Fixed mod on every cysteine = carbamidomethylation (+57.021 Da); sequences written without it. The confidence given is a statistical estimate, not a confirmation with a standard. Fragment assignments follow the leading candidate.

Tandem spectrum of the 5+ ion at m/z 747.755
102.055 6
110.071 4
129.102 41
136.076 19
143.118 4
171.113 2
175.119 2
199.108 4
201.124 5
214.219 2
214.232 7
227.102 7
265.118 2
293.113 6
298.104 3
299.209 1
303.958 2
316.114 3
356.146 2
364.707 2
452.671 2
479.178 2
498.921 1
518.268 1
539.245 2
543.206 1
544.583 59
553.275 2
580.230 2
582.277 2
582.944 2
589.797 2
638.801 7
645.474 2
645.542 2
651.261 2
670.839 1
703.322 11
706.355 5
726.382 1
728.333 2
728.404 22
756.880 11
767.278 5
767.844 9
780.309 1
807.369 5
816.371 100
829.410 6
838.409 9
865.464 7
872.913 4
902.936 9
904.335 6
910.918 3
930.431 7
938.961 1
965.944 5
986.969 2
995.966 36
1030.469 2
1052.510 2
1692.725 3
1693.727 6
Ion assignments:
y1 +R 175.119
y4 +QQS 518.268
y6 +PL 728.404
y6^2+ 364.707
y7 +H 865.464
y11^2+ 638.801
y12^2+ +E 703.322
y13^2+ +E 767.844
y14^2+ +P 816.371
y14^3+ 544.583
y15^2+ +I 872.913
y15^3+ 582.277
y16^2+ +D 930.431
y17^2+ +A 965.944
y18^2+ +E 1030.469
b2 +AV 171.113
b3 +K 299.209
b7 726.382
b12^2+ 670.839
b13^2+ +A 706.355
b14^2+ +T 756.880
b15^2+ +Y 838.409
b16^2+ +E 902.936
b18^2+ +AD 995.966
b19^2+ +I 1052.510
y14-H2O^2+ 807.369
b15-H2O^2+ 829.410
b18-H2O^2+ 986.969
a2 143.118
internal PE-CO 199.108
internal PE 227.102
internal TY 265.118
internal YE 293.113
internal EAD-H2O 298.104
internal EAD 316.114
internal PEE 356.146
internal YEAD 479.178
internal PESND 543.206
E immonium 102.055
H immonium 110.071
Y immonium 136.076
Rank 1: AVKPESNDKEIEATYEADIPEEGCGHHPLQQSR - 99%
Elemental formula: C157H244N46O58S
Calculated monoisotopic mass: 3733.7278 Da
Backbone bonds with an ion: 18 of 32
From protein: DIS3-like exonuclease 2 (Dis3l2, Q8CI75)
Protein positions: 123-155
Protein's organism: Mus musculus
Precursor neutral mass: 3733.739 Da
Stretches of unproven order: A1-V2, P4-N7, D8-E12, G23-H26, P28-L29, Q30-S32

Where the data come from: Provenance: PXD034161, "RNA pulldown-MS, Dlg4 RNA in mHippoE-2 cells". The analysed material came from Mus musculus. Experimental condition: strain: mHippoE-2; material: hippocampal cell line lysate; extract: RNA pulldown, streptavidin-agarose, biotin elution. Proteins were cut into peptides with trypsin. The mass spectrometer used for acquisition was Q Exactive HF.